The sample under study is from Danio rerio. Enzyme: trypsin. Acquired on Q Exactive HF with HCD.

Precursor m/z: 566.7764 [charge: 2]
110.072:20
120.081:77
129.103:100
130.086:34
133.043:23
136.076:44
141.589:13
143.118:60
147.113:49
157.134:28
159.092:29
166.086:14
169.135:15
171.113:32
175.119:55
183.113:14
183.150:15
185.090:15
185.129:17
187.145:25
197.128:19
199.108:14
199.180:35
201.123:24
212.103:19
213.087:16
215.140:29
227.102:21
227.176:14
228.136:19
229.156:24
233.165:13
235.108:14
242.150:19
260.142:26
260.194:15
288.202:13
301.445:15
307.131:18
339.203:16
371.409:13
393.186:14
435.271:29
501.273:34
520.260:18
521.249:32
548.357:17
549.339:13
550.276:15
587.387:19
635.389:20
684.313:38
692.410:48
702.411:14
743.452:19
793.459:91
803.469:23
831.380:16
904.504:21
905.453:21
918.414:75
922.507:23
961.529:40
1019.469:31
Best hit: LTSFYQSMR (almost certain)
Elemental formula: C50H77N13O15S
Mass error: -0.0 ppm
Matched intensity: 26%
Observed mass: 1131.538 Da
Residues whose order the peaks leave open: S7-M8
Labelled peaks: immonium F at 120.08; y7 at 918.41; y1 at 175.12; immonium Y at 136.08; y5 at 684.31; y4 at 521.25; y8 at 1019.47; b2 at 215.14; a2 at 187.15; b2-H2O at 197.13; y6 at 831.38; y3 at 393.19
Probable second peptide in the scan: GLGTTDSVLIR, charge 2, m/z 566.32; its peaks: b2 at 171.11; b3 at 228.14; y2 at 288.20; y5 at 587.39; y6 at 702.41; y8 at 904.50; y9 at 961.53